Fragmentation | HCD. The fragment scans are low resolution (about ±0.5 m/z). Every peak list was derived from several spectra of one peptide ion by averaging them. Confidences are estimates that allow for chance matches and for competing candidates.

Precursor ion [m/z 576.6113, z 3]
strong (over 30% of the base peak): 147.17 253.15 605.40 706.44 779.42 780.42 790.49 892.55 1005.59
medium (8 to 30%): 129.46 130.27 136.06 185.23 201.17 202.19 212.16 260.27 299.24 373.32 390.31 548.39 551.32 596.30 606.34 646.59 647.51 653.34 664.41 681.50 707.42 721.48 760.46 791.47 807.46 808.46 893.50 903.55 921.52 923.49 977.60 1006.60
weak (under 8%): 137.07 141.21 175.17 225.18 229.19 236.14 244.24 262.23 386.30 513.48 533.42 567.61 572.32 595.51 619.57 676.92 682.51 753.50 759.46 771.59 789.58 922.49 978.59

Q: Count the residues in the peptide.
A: A total of 17 residues.

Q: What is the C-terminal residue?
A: The residue is lysine (K).

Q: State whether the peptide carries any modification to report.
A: No, none to report.

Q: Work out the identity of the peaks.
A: 147.17 (y1 +K) | 262.23 (y2 +D) | 390.31 (y3 +Q) | 548.39 (y5 +GT) | 605.40 (y6 +G) | 706.44 (y7 +T) | 807.46 (y8 +T) | 253.15 (b2 +DH) | 551.32 (b5 +PNS) | 664.41 (b6 +L) | 721.48 (b7 +G) | 808.46 (b8 +S) | 921.52 (b9 +L) | 619.57 (b13++) | 244.24 (y2-H2O) | 373.32 (y3-NH3) | 225.18 (a2) | 790.49 (b8-H2O or y8-NH3) | 903.55 (b9-H2O or y9-NH3) | 606.34 (y6 iso1) | 707.42 (y7 iso1) | 922.49 (b9 iso1)

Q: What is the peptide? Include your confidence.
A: DHPNSLGSLTTGGTQDK
Match confidence: 99%
Other contenders: none

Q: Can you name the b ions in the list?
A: b2, b5, b6, b7, b8, b9 and b13.